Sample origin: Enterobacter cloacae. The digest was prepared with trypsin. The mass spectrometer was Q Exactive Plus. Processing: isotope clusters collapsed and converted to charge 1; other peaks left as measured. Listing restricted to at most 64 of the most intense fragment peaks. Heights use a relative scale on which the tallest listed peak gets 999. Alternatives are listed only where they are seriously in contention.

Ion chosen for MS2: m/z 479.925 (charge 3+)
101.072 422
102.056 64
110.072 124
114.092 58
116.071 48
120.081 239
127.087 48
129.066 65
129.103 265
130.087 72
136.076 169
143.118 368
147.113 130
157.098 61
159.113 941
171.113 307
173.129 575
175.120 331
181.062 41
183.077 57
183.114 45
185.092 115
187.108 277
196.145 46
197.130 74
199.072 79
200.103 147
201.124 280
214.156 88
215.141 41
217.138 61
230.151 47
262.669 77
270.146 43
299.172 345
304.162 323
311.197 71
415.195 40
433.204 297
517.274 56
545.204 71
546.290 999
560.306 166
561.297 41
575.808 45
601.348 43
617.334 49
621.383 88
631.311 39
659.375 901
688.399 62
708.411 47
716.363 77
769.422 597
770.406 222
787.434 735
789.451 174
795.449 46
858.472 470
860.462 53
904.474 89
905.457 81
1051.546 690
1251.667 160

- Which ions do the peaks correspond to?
  Imm-Q at 101.072 | Imm-E at 102.056 | Imm-F at 120.081 | y1-H2O at 129.103 | y1-NH3 at 130.087 | y1 at 147.113 | a2 at 159.113 | b2 at 187.108 | b3-H2O at 270.146 | y9-H2O++ at 517.274 | y5 at 560.306 | y10++ at 575.808 | y11-H2O++ at 617.334 | b6-H2O at 631.311 | y6 at 688.399 | y7 at 789.451 | b8-H2O at 860.462 | y8 at 904.474 | y9 at 1051.546 | y11 at 1251.667

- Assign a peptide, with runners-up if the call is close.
  #1 SVTVFDTKGEQVK | firm

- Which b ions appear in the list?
  b2.

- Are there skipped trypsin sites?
  It contains 1, located after K8.

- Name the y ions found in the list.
  y1, y5, y6, y7, y8, y9, y10 and y11.

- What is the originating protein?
  Glutamine--fructose-6-phosphate aminotransferase [isomerizing] (glmS, A0A330GIN1), residues 219 to 231 (other genes whose proteins hold it: 2).